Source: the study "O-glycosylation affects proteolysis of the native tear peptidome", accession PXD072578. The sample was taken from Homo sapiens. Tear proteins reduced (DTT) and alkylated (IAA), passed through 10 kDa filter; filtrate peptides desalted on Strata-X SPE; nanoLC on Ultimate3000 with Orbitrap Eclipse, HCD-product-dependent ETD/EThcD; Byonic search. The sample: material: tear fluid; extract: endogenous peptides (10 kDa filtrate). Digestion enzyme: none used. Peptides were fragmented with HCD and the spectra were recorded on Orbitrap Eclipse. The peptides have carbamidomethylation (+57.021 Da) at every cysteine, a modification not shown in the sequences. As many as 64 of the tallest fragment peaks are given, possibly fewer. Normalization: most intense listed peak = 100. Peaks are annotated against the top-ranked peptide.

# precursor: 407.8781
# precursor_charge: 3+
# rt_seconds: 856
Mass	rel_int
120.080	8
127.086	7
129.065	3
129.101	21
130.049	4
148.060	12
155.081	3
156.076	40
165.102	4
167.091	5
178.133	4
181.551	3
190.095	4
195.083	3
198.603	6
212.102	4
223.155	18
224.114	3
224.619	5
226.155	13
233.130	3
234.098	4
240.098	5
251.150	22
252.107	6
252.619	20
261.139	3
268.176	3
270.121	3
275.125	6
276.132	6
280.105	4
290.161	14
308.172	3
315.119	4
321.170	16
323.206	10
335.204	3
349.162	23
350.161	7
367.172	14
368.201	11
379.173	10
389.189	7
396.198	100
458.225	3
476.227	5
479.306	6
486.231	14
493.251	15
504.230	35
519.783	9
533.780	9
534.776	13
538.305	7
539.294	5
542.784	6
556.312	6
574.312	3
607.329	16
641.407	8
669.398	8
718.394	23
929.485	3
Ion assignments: 156.076 -> y1 +H | 504.230 -> y5 | 252.619 -> y5(2+) | 240.098 -> b2 +(-17.03)-QQ | 396.198 -> b3 +R | 198.603 -> b3(2+) | 493.251 -> b4 +P | 718.394 -> b6 +PK | 929.485 -> b9 +PGG | 533.780 -> b10(2+) +H | 275.125 -> y2-H2O | 379.173 -> b3-NH3 | 476.227 -> b4-NH3 | 212.102 -> a2 | 368.201 -> a3 | 127.086 -> internal-PG-CO | 155.081 -> internal-PG | 226.155 -> internal-PK | 252.107 -> internal-GGH | 323.206 -> internal-PPK | 349.162 -> internal-PGGH | 479.306 -> internal-RPPK | 574.312 -> internal-PKPGGH
First choice: (-17.03)-QQRPPKPGGHH [confident, 99%]
Mods: cyclisation to pyroglutamate on the N-terminus
Elemental formula: C53H80N20O14
Monoisotopic mass: 1220.6163 Da
Mass error: -3.1 ppm
Intensity explained: 54%
Cleavages seen: 6 of 10
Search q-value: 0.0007
Protein match: Proline-rich protein 4 (PRR4, Q16378)
Taxon: Homo sapiens